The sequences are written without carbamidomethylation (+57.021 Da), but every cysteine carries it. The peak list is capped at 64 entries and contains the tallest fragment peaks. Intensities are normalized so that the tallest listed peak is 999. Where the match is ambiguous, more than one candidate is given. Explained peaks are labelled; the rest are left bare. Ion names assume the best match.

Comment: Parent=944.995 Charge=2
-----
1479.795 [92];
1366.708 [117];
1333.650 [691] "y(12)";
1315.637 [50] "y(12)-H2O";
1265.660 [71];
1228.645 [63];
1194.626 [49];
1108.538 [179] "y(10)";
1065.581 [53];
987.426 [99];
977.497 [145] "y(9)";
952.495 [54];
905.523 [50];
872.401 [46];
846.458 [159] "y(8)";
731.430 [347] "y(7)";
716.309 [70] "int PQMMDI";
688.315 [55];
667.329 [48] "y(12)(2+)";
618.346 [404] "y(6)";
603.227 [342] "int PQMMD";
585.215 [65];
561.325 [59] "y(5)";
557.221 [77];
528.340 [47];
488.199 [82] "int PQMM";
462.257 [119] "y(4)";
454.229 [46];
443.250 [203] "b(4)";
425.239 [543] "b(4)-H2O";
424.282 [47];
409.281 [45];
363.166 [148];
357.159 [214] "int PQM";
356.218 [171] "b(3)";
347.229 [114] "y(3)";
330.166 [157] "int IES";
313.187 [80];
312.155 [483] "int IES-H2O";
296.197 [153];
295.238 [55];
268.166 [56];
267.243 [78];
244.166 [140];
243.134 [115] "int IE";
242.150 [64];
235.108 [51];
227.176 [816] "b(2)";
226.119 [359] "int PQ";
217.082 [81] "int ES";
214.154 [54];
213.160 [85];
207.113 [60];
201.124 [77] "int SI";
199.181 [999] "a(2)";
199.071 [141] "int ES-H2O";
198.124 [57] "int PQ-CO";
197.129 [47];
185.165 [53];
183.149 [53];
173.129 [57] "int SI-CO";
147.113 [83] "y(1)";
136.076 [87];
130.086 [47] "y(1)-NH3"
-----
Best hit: LIESIPQMMDIGVDSLK
Estimated confidence: high, 99%
Other possibilities: nothing close
PTMs: none | Formula: C82H141N19O27S2 | Calculated mass: 1887.9686 Da | Intensity explained: 76% | Cleavages seen: 13 of 16 | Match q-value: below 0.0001 | Measured neutral mass: 1887.975 Da

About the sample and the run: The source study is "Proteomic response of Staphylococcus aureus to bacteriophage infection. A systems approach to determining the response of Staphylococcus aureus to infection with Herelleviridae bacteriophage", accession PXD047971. The biological source of the sample is Staphylococcus aureus. The study asks how a phage-resistant clinical Staphylococcus aureus strain of sequence type 239 responds to infection with a Herelleviridae phage. Exponential cultures were either infected with phage vB_SauM-515A1 at MOI 10 or left uninfected for 30 min, in three biological replicates, and analysed by proteomics alongside transcriptomics. The peptides result from digestion with trypsin. Instrument of acquisition: Q Exactive HF.